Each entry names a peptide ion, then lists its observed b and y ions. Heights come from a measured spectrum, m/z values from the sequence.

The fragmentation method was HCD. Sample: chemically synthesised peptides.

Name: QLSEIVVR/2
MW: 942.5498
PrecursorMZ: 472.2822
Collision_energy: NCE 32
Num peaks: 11
175.119 19 y1+
242.150 5 b2+
243.674 1 y4++
274.187 15 y2+
329.182 1 b3+
351.711 1 y6++
373.256 39 y3+
486.340 49 y4+
615.382 21 y5+
702.414 100 y6+
815.499 10 y7+

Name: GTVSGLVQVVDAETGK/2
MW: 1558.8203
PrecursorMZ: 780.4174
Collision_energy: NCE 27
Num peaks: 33
147.113 2 y1+
159.076 5 b2+
204.134 8 y2+
258.145 15 b3+
305.182 19 y3+
345.177 13 b4+
402.198 6 b5+
434.225 11 y4+
473.746 2 y9++
505.262 18 y5+
515.282 20 b6+
523.280 4 y10++
579.822 1 y11++
608.333 1 y12++
614.351 12 b7+
620.289 33 y6+
651.849 6 y13++
701.383 7 y14++
719.357 52 y7+
742.409 6 b8+
818.425 52 y8+
841.478 8 b9+
940.546 3 b10+
946.484 100 y9+
1045.552 96 y10+
1055.573 1 b11+
1126.610 1 b12+
1158.636 19 y11+
1215.658 41 y12+
1255.653 1 b13+
1302.690 38 y13+
1356.701 1 b14+
1401.758 3 y14+

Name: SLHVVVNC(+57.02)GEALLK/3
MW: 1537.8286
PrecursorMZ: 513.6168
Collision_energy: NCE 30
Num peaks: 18
147.113 85 y1+
201.123 52 b2+
260.197 39 y2+
338.182 32 b3+
373.281 22 y3+
375.219 13 b7++
395.710 30 y7++
437.251 55 b4+
444.318 50 y4+
455.234 12 b8++
536.319 100 b5+
573.361 27 y5+
601.334 19 y11++
630.382 97 y6+
635.388 54 b6+
749.430 21 b7+
790.413 46 y7+
904.456 10 y8+

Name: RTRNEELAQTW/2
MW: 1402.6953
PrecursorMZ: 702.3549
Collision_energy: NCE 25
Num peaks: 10
205.097 19 y1+
306.145 43 y2+
393.696 14 b6++
450.238 18 b7++
485.757 20 b8++
549.786 63 b9++
600.310 100 b10++
657.343 26 b5+
747.367 15 y6+
786.385 16 b6+

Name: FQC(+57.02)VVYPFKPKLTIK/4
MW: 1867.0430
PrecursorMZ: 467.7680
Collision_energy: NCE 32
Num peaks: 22
147.113 16 y1+
260.197 5 y2+
276.134 18 b2+
350.242 1 y6++
357.902 18 y9+++
361.245 4 y3+
412.257 2 y10+++
414.289 6 y7++
436.165 22 b3+
474.329 3 y4+
487.823 10 y8++
535.233 27 b4+
536.350 100 y9++
602.424 1 y5+
617.882 26 y10++
634.302 13 b5+
667.416 2 y11++
699.476 47 y6+
716.950 1 y12++
827.571 13 y7+
974.640 8 y8+
1071.693 3 y9+

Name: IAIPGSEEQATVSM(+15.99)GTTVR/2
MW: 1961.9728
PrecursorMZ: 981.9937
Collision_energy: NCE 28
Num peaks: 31
175.119 1 y1+
185.128 6 b2+
274.187 1 y2+
298.213 2 b3+
375.235 1 y3+
395.265 1 b4+
452.287 1 b5+
476.283 1 y4+
484.247 1 y9++
533.304 2 y5+
539.319 1 b6+
668.361 1 b7+
680.340 1 y6+
767.372 8 y7+
784.865 1 y15++
797.404 1 b8+
833.391 100 y16++
866.440 3 y8+
889.933 11 y17++
925.463 1 b9+
967.488 6 y9+
996.500 1 b10+
1038.525 4 y10+
1097.547 1 b11+
1166.583 3 y11+
1196.616 1 b12+
1295.626 3 y12+
1424.669 1 y13+
1511.701 1 y14+
1568.722 1 y15+
1665.775 3 y16+

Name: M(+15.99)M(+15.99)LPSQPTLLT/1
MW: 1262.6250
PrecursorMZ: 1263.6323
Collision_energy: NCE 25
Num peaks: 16
295.078 18 b2+
346.234 1 y3+
408.162 48 b3+
505.215 3 b4+
544.334 36 y5+
592.247 6 b5+
672.393 11 y6+
720.305 99 b6+
759.425 1 y7+
817.358 4 b7+
856.477 100 y8+
918.406 11 b8+
969.562 25 y9+
1031.490 40 b9+
1116.597 7 y10+
1144.574 55 b10+

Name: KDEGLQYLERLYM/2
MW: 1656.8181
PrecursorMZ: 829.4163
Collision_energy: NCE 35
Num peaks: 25
150.058 12 y1+
244.129 70 b2+
313.122 24 y2+
373.172 36 b3+
426.206 3 y3+
430.193 12 b4+
543.277 35 b5+
582.307 52 y4+
616.817 59 b10++
643.334 4 y10++
671.336 19 b6+
673.359 35 b11++
711.349 48 y5+
754.891 28 b12++
824.433 65 y6+
834.399 14 b7+
947.483 8 b8+
987.497 100 y7+
1076.526 5 b9+
1115.555 86 y8+
1228.639 21 y9+
1232.627 4 b10+
1285.661 48 y10+
1414.703 21 y11+
1529.730 7 y12+

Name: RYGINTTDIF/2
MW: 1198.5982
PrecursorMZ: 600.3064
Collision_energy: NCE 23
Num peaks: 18
166.086 33 y1+
279.170 11 y2+
320.172 1 b2+
353.188 3 b6++
394.197 1 y3+
403.711 2 b7++
461.225 34 b8++
490.277 6 b4+
495.245 2 y4+
517.767 15 b9++
596.293 1 y5+
604.320 6 b5+
705.368 6 b6+
710.336 1 y6+
806.416 10 b7+
823.420 1 y7+
921.442 100 b8+
1034.526 42 b9+

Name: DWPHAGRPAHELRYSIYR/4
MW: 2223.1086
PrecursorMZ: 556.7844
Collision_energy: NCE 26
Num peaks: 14
175.119 1 y1+
302.114 10 b2+
410.696 1 b7++
485.777 6 y7++
536.225 1 b4+
539.958 3 y13+++
550.298 2 y8++
563.638 8 y14+++
609.324 12 y15+++
627.792 2 b11++
641.675 100 y16+++
654.346 1 y10++
684.334 1 b12++
702.873 1 y11++

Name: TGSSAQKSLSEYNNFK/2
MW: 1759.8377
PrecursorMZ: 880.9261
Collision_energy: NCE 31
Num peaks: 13
147.113 12 y1+
159.076 11 b2+
294.181 38 y2+
408.224 12 y3+
522.267 16 y4+
532.236 15 b6+
685.330 22 y5+
801.892 15 y14++
860.447 18 b9+
901.405 53 y7+
1014.489 24 y8+
1101.521 100 y9+
1229.616 57 y10+